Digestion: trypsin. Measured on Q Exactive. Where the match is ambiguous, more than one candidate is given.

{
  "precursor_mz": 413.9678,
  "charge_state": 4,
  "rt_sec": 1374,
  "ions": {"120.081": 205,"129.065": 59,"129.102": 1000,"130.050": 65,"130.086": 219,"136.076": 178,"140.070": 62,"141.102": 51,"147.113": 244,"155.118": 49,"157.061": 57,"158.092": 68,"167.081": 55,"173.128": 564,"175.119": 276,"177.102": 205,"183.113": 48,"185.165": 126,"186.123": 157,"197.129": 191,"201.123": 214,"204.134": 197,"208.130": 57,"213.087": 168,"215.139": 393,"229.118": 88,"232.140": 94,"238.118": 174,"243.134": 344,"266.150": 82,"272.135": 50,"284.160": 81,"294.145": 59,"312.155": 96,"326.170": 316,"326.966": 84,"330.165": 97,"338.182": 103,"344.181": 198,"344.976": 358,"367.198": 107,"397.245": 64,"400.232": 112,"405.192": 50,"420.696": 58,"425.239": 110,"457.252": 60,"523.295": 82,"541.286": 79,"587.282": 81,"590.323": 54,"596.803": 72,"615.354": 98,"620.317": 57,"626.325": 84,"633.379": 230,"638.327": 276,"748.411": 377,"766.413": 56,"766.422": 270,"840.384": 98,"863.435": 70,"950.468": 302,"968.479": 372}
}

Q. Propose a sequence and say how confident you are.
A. IETVEISDDRKYGK
Estimated confidence: near certain, 99%

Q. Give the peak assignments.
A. 129.102 y(1)-H2O, 215.139 a(2), 748.411 y(6)-H2O, 968.479 y(8), 243.134 b(2), 326.170 b(3)-H2O, 950.468 y(8)-H2O, 766.422 y(6), 147.113 y(1), 130.086 y(1)-NH3, 344.181 b(3), 204.134 y(2), 136.076 imm. Y, 186.123 y(2)-H2O, 400.232 internal-DRK, 425.239 b(4)-H2O, 367.198 y(3), 330.165 internal-ETV, 312.155 internal-ETV-H2O, 541.286 y(9)^2, 596.803 y(10)-H2O^2, 863.435 y(7)-H2O

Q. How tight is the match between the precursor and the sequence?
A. Theoretical m/z 413.9677; mass error +0.2 ppm.

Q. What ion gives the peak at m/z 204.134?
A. What appears at m/z 204.134 is y(2), namely the last 2 residues (GK), charge 1+.